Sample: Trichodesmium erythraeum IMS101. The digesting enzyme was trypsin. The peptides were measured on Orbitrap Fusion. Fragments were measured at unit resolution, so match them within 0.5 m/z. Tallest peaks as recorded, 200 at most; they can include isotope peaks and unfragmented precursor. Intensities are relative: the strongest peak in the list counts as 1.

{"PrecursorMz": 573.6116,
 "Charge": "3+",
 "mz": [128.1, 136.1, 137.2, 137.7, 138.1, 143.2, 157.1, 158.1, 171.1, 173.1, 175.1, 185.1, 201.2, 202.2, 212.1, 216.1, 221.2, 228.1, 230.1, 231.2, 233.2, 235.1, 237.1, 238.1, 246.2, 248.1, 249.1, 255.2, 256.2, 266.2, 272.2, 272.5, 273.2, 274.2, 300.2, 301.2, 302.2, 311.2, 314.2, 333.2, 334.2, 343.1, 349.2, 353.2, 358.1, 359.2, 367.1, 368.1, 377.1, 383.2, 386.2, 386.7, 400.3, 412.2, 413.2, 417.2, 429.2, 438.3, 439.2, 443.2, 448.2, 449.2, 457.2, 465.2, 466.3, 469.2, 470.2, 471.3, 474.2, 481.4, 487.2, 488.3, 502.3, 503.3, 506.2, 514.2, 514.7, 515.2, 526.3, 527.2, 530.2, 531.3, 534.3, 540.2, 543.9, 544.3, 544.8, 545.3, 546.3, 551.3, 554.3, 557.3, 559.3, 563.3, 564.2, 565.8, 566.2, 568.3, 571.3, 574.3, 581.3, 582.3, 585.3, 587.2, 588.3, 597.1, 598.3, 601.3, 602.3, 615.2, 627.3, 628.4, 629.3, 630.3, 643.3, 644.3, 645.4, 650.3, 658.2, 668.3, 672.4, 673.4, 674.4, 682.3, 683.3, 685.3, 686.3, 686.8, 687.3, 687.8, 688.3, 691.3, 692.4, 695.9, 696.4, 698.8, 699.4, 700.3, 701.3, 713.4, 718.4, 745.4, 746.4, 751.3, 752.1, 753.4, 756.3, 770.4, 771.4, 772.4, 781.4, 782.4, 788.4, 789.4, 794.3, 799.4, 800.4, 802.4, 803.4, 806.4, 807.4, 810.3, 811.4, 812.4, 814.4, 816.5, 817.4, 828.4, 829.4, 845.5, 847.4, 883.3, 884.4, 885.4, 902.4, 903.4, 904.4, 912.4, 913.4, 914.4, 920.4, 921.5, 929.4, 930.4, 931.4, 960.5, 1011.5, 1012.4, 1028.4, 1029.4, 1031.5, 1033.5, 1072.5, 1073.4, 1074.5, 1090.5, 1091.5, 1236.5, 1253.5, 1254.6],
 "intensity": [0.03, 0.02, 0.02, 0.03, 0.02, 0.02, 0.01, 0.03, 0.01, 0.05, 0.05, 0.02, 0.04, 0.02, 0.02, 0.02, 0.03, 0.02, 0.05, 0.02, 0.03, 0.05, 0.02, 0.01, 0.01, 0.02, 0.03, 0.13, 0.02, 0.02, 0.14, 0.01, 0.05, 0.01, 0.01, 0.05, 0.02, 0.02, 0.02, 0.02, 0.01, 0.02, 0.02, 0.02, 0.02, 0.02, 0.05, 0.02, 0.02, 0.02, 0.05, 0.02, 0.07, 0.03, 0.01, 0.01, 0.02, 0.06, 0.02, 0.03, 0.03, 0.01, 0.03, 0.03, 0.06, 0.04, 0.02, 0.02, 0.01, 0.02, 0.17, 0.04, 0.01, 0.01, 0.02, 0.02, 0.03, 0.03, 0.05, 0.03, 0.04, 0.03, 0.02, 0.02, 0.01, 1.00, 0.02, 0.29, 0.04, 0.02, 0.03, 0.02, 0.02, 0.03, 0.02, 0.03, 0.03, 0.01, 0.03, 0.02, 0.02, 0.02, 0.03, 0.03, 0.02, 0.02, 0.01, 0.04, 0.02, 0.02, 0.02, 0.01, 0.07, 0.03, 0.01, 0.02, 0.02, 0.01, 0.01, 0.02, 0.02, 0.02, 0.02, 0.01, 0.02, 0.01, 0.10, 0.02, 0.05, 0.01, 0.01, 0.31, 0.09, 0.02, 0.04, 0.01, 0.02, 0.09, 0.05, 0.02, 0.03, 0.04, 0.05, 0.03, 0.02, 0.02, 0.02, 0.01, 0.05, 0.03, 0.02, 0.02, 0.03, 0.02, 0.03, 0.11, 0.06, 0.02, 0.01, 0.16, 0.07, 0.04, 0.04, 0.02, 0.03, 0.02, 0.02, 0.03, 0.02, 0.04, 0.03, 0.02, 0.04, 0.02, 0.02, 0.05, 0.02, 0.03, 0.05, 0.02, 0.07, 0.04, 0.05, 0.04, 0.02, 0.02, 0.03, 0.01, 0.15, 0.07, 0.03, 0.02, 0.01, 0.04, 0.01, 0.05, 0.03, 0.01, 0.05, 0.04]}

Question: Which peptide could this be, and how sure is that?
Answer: {"VTQHYGINDFGSQPR": 0.99}

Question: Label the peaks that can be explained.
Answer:
* 173.1 = a2
* 175.1 = y1
* 201.2 = b2
* 255.2 = y2-NH3
* 272.2 = y2
* 301.2 = a3
* 457.2 = b8^2
* 466.3 = b4
* 469.2 = y4-H2O
* 487.2 = y4
* 488.3 = y4 M+1
* 526.3 = y5-H2O
* 544.3 = y5
* 629.3 = b5
* 630.3 = b5 M+1
* 686.3 = b6
* 691.3 = y6
* 692.4 = y6 M+1
* 799.4 = b7
* 800.4 = b7 M+1
* 806.4 = y7
* 807.4 = y7 M+1
* 810.3 = y14^2
* 913.4 = b8
* 914.4 = b8 M+1
* 920.4 = y8
* 921.5 = y8 M+1
* 1028.4 = b9
* 1029.4 = b9 M+1
* 1090.5 = y10
* 1091.5 = y10 M+1
* 1253.5 = y11
* 1254.6 = y11 M+1